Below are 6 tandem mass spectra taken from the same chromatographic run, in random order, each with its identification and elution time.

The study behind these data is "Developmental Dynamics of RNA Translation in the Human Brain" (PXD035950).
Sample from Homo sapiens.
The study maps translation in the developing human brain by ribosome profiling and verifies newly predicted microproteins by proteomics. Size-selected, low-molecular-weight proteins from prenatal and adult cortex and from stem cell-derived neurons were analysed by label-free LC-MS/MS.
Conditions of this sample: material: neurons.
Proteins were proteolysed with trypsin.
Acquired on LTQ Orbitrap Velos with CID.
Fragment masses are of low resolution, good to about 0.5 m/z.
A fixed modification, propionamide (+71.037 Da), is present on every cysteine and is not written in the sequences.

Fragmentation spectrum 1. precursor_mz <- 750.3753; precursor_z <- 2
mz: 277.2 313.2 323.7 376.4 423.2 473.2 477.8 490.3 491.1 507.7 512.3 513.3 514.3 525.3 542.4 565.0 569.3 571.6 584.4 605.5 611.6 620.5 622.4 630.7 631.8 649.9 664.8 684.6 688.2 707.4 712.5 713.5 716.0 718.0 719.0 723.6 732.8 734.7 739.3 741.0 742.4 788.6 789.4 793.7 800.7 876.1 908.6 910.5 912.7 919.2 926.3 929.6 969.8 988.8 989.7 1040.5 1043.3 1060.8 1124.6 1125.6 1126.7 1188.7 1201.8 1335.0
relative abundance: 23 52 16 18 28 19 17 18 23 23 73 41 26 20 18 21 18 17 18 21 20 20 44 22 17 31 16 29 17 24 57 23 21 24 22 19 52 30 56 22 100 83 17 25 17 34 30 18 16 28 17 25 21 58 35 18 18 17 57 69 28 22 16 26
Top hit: YLVPSDITVAQFM(ox) (confidence 98%)
Peak assignments:
m/z 788.6: b7
m/z 512.3: y4
m/z 988.8: b9
m/z 712.5: y6
m/z 1124.6: y10
m/z 313.2: y2
m/z 989.7: b9 isotope
m/z 1335.0: b12
m/z 713.5: y6 isotope
m/z 277.2: b2
m/z 611.6: y5
m/z 473.2: b4
m/z 542.4: b5-18
m/z 376.4: b3
m/z 789.4: b7 isotope
Recorded at 95.2 min

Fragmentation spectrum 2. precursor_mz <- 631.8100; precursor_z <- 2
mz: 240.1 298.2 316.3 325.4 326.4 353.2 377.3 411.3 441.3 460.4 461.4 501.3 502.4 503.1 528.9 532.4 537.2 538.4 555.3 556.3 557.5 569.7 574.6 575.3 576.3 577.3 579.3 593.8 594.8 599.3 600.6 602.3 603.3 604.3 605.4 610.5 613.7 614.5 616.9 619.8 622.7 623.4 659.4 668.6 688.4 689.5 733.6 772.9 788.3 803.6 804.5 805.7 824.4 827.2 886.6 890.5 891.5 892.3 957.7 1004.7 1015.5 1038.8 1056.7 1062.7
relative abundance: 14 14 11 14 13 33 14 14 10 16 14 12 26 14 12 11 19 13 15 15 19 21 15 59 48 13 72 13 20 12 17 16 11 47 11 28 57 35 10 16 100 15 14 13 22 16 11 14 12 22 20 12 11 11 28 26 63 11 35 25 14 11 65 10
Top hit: TVEEAENIAVTS (confidence 99%)
Peak assignments:
m/z 622.7: parent-18^2+
m/z 1056.7: b10
m/z 604.3: y6
m/z 957.7: b9
m/z 886.6: b8
m/z 502.4: a5
m/z 377.3: y4
m/z 659.4: b6
m/z 605.4: y6 isotope
m/z 733.6: y7
m/z 1062.7: y10
m/z 441.3: b4-18
Recorded at 52.4 min

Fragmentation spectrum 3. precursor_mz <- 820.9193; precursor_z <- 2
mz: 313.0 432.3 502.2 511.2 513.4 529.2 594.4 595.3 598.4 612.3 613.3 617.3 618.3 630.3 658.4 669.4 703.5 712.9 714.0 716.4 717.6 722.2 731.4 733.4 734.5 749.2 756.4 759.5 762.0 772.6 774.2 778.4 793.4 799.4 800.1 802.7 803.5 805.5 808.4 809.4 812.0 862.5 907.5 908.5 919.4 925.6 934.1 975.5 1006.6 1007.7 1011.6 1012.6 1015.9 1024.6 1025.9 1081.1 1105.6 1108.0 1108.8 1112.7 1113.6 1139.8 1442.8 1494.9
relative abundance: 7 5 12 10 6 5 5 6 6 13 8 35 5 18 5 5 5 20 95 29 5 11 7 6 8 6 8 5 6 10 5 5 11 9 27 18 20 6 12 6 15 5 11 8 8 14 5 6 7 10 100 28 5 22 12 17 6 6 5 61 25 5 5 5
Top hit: VVNSETPVVVDFHAQ (confidence 99%)
Peak assignments:
m/z 1011.6: y9
m/z 1112.7: y10
m/z 617.3: y5
m/z 716.4: y6
m/z 1012.6: y9 isotope
m/z 1113.6: y10 isotope
m/z 1024.6: b10
m/z 630.3: b6
m/z 812.0: parent-18^2+
m/z 925.6: b9
m/z 612.3: b6-18
m/z 502.2: y4
m/z 808.4: b8-18
m/z 722.2: y13^2+
m/z 907.5: b9-18
m/z 511.2: b5-18
m/z 1006.6: b10-18
m/z 1139.8: b11
m/z 529.2: b5
m/z 618.3: y5 isotope
m/z 1442.8: y13
m/z 1494.9: b14
Recorded at 71.1 min

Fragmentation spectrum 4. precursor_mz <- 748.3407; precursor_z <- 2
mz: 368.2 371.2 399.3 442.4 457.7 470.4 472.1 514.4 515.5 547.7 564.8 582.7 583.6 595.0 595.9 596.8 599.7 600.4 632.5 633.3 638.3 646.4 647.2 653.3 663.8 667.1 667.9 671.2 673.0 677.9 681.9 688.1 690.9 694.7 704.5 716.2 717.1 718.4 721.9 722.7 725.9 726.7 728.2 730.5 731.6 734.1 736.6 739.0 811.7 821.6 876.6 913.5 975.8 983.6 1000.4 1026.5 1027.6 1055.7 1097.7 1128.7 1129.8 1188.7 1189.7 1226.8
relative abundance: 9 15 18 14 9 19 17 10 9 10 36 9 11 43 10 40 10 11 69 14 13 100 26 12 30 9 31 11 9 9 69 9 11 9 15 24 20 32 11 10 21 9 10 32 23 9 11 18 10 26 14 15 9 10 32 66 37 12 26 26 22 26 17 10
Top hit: VAVEAPM(ox)REEYAD (confidence 99%)
Peak assignments:
m/z 646.4: b11^2+
m/z 681.9: b12^2+
m/z 1026.5: y8
m/z 1027.6: y8 isotope
m/z 564.8: b10^2+
m/z 1128.7: b10
m/z 1097.7: y9
m/z 1129.8: b10 isotope
m/z 470.4: b5
m/z 399.3: b4
m/z 442.4: a5
m/z 368.2: y3
Recorded at 43.5 min

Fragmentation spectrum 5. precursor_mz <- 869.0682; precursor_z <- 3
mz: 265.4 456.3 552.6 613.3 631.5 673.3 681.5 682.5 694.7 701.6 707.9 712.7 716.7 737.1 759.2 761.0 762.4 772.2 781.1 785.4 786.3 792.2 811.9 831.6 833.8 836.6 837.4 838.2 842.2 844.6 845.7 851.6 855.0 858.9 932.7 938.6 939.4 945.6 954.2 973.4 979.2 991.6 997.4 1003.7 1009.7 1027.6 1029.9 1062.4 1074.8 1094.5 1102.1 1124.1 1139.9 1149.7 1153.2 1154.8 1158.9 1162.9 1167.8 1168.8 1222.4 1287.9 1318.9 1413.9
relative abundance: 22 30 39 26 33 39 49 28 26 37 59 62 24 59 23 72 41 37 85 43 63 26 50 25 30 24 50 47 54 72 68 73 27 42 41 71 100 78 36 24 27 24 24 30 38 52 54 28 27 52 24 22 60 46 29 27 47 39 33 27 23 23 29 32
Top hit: GDVEETVTTIEIDEETYEEIYK (confidence 99%)
Peak assignments:
m/z 781.1: y12^2+
m/z 945.6: y7
m/z 844.6: y6
m/z 938.6: y15^2+
m/z 1139.9: b20-18^2+
m/z 1027.6: b18^2+ or b10-18
m/z 837.4: y13^2+
m/z 681.5: y5
m/z 932.7: b9
m/z 552.6: y4
m/z 954.2: b17-18^2+
m/z 631.5: b6
m/z 1167.8: y19^2+
m/z 1318.9: y10
m/z 682.5: y5 isotope
m/z 1074.8: y8
m/z 979.2: y16-18^2+
m/z 613.3: b6-18
m/z 831.6: b8
m/z 716.7: y11^2+
m/z 1287.9: b12
Recorded at 95.7 min

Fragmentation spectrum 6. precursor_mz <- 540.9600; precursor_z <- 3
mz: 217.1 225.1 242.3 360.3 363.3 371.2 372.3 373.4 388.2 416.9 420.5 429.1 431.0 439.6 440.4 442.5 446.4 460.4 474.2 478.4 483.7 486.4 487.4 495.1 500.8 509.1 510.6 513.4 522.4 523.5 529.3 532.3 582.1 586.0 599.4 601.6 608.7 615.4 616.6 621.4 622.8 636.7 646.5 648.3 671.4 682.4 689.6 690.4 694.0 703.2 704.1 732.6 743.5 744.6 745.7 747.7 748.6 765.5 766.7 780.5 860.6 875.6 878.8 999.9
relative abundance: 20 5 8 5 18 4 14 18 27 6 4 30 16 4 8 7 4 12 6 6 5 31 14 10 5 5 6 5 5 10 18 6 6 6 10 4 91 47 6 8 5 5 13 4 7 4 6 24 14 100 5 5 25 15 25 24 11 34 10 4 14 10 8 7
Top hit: EIYPYVIQELRPT (confidence 99%)
Peak assignments:
m/z 703.2: b11^2+
m/z 608.7: y10^2+
m/z 615.4: y5
m/z 765.5: b6
m/z 486.4: y4
m/z 429.1: y7^2+
m/z 388.2: b3-18
m/z 743.5: y6
m/z 217.1: y2
m/z 373.4: y3
m/z 363.3: y6-18^2+
m/z 431.0: b7-18^2+
m/z 744.6: y6 isotope
m/z 694.0: b11-18^2+
m/z 372.3: y6^2+
m/z 487.4: y4 isotope
m/z 495.1: b8-18^2+
m/z 599.4: y10-18^2+
m/z 478.4: y8^2+
m/z 648.3: b5-18
Recorded at 90.0 min